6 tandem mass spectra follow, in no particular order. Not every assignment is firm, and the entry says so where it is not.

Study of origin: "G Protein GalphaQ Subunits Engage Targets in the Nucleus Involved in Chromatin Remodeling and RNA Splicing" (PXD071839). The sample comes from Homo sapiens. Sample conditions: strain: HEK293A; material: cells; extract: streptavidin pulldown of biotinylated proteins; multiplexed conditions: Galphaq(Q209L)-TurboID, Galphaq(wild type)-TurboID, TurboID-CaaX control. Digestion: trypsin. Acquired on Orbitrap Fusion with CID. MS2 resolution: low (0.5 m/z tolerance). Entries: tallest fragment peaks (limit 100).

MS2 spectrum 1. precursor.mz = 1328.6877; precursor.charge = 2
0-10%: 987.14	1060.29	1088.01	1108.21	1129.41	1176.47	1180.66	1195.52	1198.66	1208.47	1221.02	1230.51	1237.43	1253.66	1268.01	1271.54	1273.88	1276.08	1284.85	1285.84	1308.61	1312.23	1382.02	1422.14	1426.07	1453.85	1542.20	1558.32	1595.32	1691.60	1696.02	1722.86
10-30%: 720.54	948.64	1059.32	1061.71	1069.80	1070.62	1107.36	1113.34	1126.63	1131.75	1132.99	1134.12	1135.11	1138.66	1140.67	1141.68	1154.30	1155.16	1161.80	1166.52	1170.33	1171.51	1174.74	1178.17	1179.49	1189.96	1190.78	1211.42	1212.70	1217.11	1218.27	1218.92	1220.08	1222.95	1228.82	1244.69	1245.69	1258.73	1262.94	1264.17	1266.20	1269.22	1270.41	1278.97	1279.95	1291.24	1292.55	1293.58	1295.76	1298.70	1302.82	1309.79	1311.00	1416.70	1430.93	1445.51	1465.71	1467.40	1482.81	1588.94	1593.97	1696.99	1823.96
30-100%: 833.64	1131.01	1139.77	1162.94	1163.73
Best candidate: AETEC(cam)QNTEYQQLLDIK(tmtpro)IR
Confidence: 99%
PTMs: carbamidomethylation on C5 and a TMTpro tag on K17
Fragment ions: 720.54 y3; 833.64 y4; 948.64 y5; 1061.71 y6; 1174.74 y7; 1178.17 y16^2+; 1208.47 b10-H2O; 1228.82 y17^2+; 1284.85 y8-H2O; 1302.82 y8; 1430.93 y9; 1593.97 y10

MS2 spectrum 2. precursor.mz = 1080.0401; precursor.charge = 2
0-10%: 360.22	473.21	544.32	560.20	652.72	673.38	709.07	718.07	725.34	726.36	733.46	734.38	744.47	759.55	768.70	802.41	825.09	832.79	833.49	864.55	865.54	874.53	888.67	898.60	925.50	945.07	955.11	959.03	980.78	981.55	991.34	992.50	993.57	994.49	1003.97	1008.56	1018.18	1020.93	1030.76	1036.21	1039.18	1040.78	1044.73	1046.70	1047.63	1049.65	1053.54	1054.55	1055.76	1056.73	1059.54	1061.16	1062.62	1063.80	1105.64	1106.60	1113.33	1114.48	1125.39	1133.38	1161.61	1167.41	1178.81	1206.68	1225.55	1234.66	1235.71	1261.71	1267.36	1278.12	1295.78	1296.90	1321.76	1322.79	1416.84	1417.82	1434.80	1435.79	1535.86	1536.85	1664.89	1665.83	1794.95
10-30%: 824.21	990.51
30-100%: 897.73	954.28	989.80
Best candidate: (tmtpro)-ADLEMQIESLTEELAY
Confidence: 90%
PTMs: a TMTpro tag on the N-terminus
Fragment ions: 725.34 y6; 726.36 y6 13C; 733.46 b4; 734.38 b4 13C; 864.55 b5; 865.54 b5 13C; 992.50 b6; 993.57 b6 13C; 1054.55 y9; 1105.64 b7; 1106.60 b7 13C; 1234.66 b8; 1235.71 b8 13C; 1416.84 b10-H2O; 1434.80 b10; 1435.79 b10 13C; 1535.86 b11; 1536.85 b11 13C

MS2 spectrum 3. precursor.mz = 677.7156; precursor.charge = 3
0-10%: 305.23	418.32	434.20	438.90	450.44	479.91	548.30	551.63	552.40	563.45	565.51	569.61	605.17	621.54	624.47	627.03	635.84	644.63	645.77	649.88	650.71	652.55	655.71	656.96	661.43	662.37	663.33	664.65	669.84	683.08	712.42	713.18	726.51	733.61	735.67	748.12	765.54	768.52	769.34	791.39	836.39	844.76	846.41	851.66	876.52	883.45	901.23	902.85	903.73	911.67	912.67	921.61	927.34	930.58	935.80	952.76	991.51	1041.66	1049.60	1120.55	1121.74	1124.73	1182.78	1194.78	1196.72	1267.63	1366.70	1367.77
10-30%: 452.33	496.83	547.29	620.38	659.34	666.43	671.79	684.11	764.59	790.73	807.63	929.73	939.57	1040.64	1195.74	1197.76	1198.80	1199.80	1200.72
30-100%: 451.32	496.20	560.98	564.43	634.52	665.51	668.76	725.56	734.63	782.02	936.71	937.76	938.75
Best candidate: (tmtpro)-RTNAEN(deam)EFVTIK(tmtpro)
Confidence: 80%
Not ruled out: (tmtpro)-RTN(deam)AENEFVTIK(tmtpro) (prob. 10%)
Too few site-determining ions to place the modification firmly.
Fragment ions (best match): 438.90 b5^2+; 451.32 y1; 452.33 y1 13C; 496.20 b6^2+; 560.98 b7^2+; 564.43 y2; 565.51 y2 13C; 634.52 b8^2+; 659.34 b3-NH3; 665.51 y3; 666.43 y3 13C; 671.79 precursor-H2O^3+; 684.11 b9^2+; 725.56 b10-H2O^2+; 734.63 b10^2+; 764.59 y4; 765.54 y4 13C; 782.02 b11-H2O^2+; 876.52 b5; 911.67 y5; 912.67 y5 13C; 991.51 b6; 1040.64 y6; 1041.66 y6 13C; 1120.55 b7; 1121.74 b7 13C; 1267.63 b8; 1366.70 b9; 1367.77 b9 13C

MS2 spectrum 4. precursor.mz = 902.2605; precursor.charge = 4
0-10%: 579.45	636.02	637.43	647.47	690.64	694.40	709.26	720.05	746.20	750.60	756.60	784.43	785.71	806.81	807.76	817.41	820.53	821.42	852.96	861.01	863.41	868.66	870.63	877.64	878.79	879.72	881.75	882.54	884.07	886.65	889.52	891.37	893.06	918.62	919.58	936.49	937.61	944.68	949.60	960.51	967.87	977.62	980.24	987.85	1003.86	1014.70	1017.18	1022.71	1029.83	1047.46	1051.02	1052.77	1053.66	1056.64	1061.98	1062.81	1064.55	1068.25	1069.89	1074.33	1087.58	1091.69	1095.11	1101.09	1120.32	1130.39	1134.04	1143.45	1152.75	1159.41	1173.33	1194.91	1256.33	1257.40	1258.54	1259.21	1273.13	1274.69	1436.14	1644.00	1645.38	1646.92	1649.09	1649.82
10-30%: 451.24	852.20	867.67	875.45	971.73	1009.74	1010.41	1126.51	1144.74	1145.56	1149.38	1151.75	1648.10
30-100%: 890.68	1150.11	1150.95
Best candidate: (tmtpro)-VNELTGGLEETLK(tmtpro)EK(tmtpro)DQNDQK(tmtpro) isolated at M+1
Confidence: 85%
Not ruled out: (tmtpro)-VN(deam)ELTGGLEETLK(tmtpro)EK(tmtpro)DQNDQK(tmtpro) (prob. 5%)
The extra dalton could be deamidation or an isotope peak.
PTMs: a TMTpro tag on the N-terminus, a TMTpro tag on K13, a TMTpro tag on K15 and a TMTpro tag on K21
Fragment ions (best match): 451.24 y1; 579.45 y2; 647.47 b3; 694.40 y3; 806.81 y8^2+; 852.20 b15^3+; 936.49 y5; 1009.74 b19^3+; 1052.77 b14-H2O^2+; 1061.98 b14^2+ or y20-H2O^3+; 1130.39 y11^2+; 1194.91 y12^2+; 1259.21 y13^2+

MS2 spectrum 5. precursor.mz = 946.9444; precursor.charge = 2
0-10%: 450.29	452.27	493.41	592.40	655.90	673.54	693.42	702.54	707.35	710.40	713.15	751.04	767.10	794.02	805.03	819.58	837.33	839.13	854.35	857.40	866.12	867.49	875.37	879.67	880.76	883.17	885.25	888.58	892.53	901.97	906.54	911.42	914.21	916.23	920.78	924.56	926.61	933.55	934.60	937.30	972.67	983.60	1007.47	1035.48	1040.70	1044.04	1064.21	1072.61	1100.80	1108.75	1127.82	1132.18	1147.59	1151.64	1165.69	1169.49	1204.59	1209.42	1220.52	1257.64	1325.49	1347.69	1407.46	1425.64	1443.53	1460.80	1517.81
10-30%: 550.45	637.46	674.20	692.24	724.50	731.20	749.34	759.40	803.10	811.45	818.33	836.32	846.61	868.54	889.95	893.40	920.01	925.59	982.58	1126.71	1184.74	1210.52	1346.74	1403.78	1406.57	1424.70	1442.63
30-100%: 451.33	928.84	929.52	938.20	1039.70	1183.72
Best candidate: GGSSSGGGYGSGGGGSSSVK(tmtpro)
Confidence: 99%
PTMs: a TMTpro tag on K20
Fragment ions: 451.33 y1; 452.27 y1 13C; 550.45 y2; 592.40 y11^2+; 637.46 y3; 692.24 b9-H2O; 693.42 b9-H2O 13C; 702.54 y13^2+; 710.40 b9; 724.50 y4; 731.20 y14^2+; 749.34 b10-H2O; 759.40 y15^2+; 803.10 y16^2+; 811.45 y5; 836.32 b11-H2O; 837.33 b11-H2O 13C; 846.61 y17^2+; 854.35 b11; 868.54 y6; 889.95 y18^2+; 893.40 b12-H2O; 911.42 b12; 925.59 y7; 926.61 y7 13C; 938.20 precursor-H2O^2+; 982.58 y8; 983.60 y8 13C; 1007.47 b14-H2O; 1039.70 y9; 1040.70 y9 13C; 1126.71 y10; 1127.82 y10 13C; 1165.69 y11-H2O; 1169.49 b16; 1183.72 y11; 1184.74 y11 13C; 1325.49 b18-H2O; 1346.74 y12; 1347.69 y12 13C; 1403.78 y13; 1424.70 b19-H2O; 1425.64 b19-H2O 13C; 1442.63 b19; 1443.53 b19 13C; 1460.80 y14; 1517.81 y15

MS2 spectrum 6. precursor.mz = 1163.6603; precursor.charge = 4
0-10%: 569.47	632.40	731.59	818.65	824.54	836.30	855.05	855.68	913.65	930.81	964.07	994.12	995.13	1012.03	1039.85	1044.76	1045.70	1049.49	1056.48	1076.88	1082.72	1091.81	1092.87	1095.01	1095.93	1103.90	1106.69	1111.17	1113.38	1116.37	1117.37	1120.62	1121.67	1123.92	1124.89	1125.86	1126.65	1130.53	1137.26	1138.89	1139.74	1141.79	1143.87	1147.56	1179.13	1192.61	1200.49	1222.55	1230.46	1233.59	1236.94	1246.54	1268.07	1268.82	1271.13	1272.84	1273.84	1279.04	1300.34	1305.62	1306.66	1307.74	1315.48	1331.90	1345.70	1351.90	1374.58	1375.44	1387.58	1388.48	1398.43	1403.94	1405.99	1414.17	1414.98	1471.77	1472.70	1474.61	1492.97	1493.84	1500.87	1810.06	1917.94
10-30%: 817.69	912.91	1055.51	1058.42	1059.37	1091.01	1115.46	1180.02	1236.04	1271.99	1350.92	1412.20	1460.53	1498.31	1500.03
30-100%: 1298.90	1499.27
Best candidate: (tmtpro)-IAELC(cam)ANSIK(tmtpro)DYELQLASYTSGLETLLN(deam)IPIK(tmtpro)R isolated at M+1
Confidence: 85%
PTMs: a TMTpro tag on the N-terminus, carbamidomethylation on C5, a TMTpro tag on K10, deamidation on N28 and a TMTpro tag on K32
Fragment ions: 731.59 b4; 817.69 y4; 818.65 y4 13C; 912.91 b11^2+; 913.65 y5-NH3; 1055.51 y16^2+; 1058.42 b7-H2O or b13^2+; 1091.01 y17^2+; 1115.46 b14^2+; 1138.89 y18-H2O^2+; 1147.56 y18^2+; 1236.04 b16^2+; 1271.99 y8; 1272.84 y8 13C; 1387.58 b19-H2O^2+ or b19-NH3^2+; 1412.20 y32^3+; 1414.17 y22^2+; 1471.77 y23^2+; 1492.97 b32^3+